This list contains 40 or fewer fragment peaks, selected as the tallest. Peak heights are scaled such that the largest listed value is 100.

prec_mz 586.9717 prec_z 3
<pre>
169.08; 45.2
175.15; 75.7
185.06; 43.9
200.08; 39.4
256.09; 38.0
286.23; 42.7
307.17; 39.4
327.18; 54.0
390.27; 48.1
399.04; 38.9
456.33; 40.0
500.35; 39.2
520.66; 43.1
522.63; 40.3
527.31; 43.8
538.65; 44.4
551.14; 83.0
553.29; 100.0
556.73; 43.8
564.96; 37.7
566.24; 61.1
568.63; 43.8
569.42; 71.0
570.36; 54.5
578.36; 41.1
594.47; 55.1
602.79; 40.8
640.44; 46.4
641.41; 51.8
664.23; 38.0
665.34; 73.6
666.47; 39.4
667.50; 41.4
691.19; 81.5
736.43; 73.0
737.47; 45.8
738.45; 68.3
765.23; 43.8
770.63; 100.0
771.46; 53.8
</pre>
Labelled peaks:
307.17 y2
566.24 y4
665.34 y5
736.43 y6
456.33 b6
527.31 b7
641.41 b9
738.45 b10
666.47 y5 isotope
Interpretation: GKAGAAAGGPATLAVC[Carbamidomethyl]VC[Carbamidomethyl]K (high)
Intensity explained: 23% | Backbone bonds with an ion: 8 of 18 | Protein: Insulin-like growth factor-binding protein 7 (Igfbp7, Q61581) | Residues: 95-113 | Organism: Mus musculus | Precursor neutral mass: 1757.893 Da | Residues the ladder does not order: G1-A6, A11-L13, C16-V17, C18-K19

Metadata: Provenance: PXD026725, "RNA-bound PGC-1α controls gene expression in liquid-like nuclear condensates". The sample was obtained from Mus musculus. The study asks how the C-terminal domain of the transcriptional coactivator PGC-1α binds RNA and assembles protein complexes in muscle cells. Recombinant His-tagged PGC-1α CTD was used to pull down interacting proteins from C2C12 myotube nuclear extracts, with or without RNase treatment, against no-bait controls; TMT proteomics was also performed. Digestion of the proteins employed trypsin. Fragments were measured at unit resolution, so match them within 0.5 m/z.